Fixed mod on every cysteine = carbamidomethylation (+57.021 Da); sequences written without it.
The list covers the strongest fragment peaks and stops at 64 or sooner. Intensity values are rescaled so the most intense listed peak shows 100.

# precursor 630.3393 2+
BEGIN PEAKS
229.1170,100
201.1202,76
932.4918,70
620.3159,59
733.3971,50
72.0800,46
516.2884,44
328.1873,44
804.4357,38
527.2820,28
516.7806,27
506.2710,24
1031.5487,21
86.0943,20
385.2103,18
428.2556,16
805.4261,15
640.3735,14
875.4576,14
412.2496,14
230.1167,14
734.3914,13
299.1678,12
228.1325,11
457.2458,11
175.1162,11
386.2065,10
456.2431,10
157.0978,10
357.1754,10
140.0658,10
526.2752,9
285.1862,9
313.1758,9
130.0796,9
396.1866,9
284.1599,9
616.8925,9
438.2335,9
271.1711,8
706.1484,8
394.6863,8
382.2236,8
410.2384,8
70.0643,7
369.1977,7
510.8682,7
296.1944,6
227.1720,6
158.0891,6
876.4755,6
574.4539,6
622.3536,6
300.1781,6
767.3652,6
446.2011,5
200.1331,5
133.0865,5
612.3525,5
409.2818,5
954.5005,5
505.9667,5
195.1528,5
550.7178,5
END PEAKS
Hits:
#1 DIVGAAINPFSR, 0.99
Modified residues: none
Theoretical neutral mass: 1258.6670 Da
Precursor error: -2.3 ppm
Bond coverage: 8 of 11
From protein: A-type ATP synthase subunit B (atpB, I3R1D2)
Location: 108-119
Protein's organism: Haloferax mediterranei
Order not shown by the fragments: D1-I2, P9-S11
Peak labels:
imm P: 70.0643
imm V: 72.0800
imm L/I: 86.0943
internal-VG: 157.0978
y1: 175.1162
a2: 201.1202
internal-IN: 228.1325
b2: 229.1170
internal-AIN: 299.1678
b3: 328.1873
b4: 385.2103
y8²⁺: 438.2335
internal-NPFS: 446.2011
b5: 456.2431
y4: 506.2710
y10²⁺: 516.2884
b6: 527.2820
y5: 620.3159
b7-H2O: 622.3536
b7: 640.3735
y6: 733.3971
y7: 804.4357
y8: 875.4576
y9: 932.4918
y10: 1031.5487

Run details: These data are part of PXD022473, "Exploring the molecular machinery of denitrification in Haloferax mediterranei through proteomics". Origin (species): Haloferax mediterranei ATCC 33500. Sample conditions: strain: R-4 (ATCC 33500); material: membrane fraction (detergent micelles); genotype: wild type; treatment: anaerobic with 50 mM nitrate (denitrifying); time: 6 days anaerobic incubation; medium: 20% salt water with 0.5% yeast extract; extract: Triton X-100 solubilised membrane proteins; method: reversed-phase peptide LC, positive ESI QTOF, Auto MS/MS. The proteins had been digested by trypsin. How were the ions fragmented? By CID.